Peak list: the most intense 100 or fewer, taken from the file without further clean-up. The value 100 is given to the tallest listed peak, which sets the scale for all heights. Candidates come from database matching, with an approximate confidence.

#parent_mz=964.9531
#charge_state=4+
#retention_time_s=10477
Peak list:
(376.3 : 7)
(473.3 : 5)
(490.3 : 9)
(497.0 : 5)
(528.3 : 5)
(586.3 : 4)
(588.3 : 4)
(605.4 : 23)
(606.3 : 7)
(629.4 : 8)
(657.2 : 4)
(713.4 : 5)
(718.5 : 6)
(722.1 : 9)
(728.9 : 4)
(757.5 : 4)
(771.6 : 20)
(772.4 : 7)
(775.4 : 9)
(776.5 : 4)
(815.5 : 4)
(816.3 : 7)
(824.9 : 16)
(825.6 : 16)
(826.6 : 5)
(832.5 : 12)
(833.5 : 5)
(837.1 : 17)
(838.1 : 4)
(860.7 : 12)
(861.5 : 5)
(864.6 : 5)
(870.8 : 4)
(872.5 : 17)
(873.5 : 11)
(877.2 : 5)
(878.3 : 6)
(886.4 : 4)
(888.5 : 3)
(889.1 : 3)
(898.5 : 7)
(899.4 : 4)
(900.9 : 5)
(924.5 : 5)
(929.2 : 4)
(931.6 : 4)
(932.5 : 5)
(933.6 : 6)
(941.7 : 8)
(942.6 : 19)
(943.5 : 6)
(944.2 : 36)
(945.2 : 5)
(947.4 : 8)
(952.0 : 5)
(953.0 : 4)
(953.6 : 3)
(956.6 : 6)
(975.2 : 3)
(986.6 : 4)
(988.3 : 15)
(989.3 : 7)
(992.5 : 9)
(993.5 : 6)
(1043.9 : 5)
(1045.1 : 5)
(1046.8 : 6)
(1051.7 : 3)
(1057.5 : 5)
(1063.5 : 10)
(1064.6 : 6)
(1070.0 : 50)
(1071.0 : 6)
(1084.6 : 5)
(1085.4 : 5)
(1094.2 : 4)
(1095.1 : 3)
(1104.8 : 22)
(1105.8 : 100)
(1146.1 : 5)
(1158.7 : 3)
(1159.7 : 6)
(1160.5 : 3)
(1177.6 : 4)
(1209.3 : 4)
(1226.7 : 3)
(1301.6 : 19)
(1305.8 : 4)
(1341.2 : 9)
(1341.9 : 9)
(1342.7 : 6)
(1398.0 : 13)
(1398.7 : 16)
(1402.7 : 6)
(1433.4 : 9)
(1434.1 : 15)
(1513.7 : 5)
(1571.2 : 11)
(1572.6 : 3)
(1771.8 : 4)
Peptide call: (+229.16)-EHAVTMPC(+57.02)TWVMAC(+57.02)AYAPSGC(+57.02)AIAC(+57.02)GGLDNK(+229.16)
Match probability: 99%
Modifications: a TMT 6/10/11-plex tag on the N-terminus, carbamidomethylation on C8, carbamidomethylation on C14, carbamidomethylation on C21, carbamidomethylation on C25 and a TMT 6/10/11-plex tag on K31
Monoisotopic mass: 3855.7739 Da
Precursor mass error: +2.4 ppm
Share of listed intensity explained: 39%
Bonds covered: 17 of 30
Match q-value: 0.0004
Organism: Homo sapiens
Order not shown by the fragments: E1-M6, P7-W10, C14-A15, P18-A22
Fragment annotation: 1070.0 (b16²⁺) | 605.4 (y3) | 1104.8 (b17²⁺) | 771.6 (b11²⁺) | 872.5 (b13²⁺) | 837.1 (b12²⁺) | 824.9 (y14²⁺) | 988.3 (b15²⁺) | 1398.0 (b23²⁺) | 832.5 (y6) | 860.7 (y15²⁺) | 1063.5 (y8) | 1341.2 (b22²⁺) | 775.4 (y5) | 490.3 (y2) | 1433.4 (b24²⁺) | 992.5 (y7) | 722.1 (b10²⁺) | 376.3 (y1) | 898.5 (b6) | 606.3 (y3 M+1) | 1064.6 (y8 M+1) | 993.5 (y7 M+1) | 718.5 (y4) | 1057.5 (y18²⁺) | 833.5 (y6 M+1) | 473.3 (y2-NH3) | 588.3 (y3-NH3) | 757.5 (y5-H2O) | 899.4 (b6 M+1)

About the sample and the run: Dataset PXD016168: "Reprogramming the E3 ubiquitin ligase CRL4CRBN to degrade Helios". Taxon: Homo sapiens. Protease used: trypsin. Note that the data were acquired on Orbitrap Fusion Lumos with CID fragmentation. Fragments were measured at unit resolution, so match them within 0.5 m/z.